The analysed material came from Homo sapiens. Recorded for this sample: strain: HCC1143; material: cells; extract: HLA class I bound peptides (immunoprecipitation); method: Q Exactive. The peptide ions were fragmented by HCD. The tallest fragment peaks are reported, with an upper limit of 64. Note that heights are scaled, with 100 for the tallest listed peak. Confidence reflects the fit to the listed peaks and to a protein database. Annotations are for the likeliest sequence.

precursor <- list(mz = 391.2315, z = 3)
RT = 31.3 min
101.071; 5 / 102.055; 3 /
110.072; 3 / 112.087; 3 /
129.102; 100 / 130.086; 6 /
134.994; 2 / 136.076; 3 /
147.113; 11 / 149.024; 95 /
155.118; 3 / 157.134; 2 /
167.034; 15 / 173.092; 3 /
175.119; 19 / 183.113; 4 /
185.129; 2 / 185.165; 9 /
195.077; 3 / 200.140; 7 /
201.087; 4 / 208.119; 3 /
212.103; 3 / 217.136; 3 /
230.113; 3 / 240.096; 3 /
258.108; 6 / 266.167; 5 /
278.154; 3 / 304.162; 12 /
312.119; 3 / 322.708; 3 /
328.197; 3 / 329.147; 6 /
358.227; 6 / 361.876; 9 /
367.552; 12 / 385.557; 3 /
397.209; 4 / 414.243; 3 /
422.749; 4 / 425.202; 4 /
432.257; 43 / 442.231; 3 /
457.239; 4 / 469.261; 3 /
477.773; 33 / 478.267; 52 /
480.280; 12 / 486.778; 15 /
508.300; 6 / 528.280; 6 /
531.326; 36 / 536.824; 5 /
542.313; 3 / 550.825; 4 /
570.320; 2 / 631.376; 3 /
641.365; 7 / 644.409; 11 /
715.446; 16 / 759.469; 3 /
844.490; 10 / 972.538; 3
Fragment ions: 101.071 -> Q immonium, 102.055 -> E immonium, 112.087 -> R-NH3 immonium, 157.134 -> AL-CO internal, 173.092 -> EA-CO internal, 175.119 -> y1, 183.113 -> b2-NH3, 185.129 -> AL internal, 200.140 -> b2, 201.087 -> EA internal, 208.119 -> y3-NH3^2, 230.113 -> QE-CO internal, 240.096 -> QE-H2O internal, 258.108 -> QE internal, 266.167 -> y4^2, 304.162 -> y2, 322.708 -> y5^2, 328.197 -> b3, 329.147 -> QEA internal, 358.227 -> y6^2, 367.552 -> y9^3, 385.557 -> parent-NH3^3, 414.243 -> y3-H2O, 422.749 -> y7^2, 432.257 -> y3, 442.231 -> QEAL internal, 457.239 -> b4, 477.773 -> y8-H2O^2, 478.267 -> y8-NH3^2, 486.778 -> y8^2, 528.280 -> b5, 531.326 -> y4, 542.313 -> y9-NH3^2, 550.825 -> y9^2, 641.365 -> b6, 644.409 -> y5, 715.446 -> y6, 844.490 -> y7
Hits:
1) AKQEALVKER (0.99)
Elemental formula: C50H90N16O16
Calculated mass: 1170.6721 Da
Intensity explained: 54%
Cleavages seen: 9 of 9
Taxon: Homo sapiens
Measured neutral mass: 1170.673 Da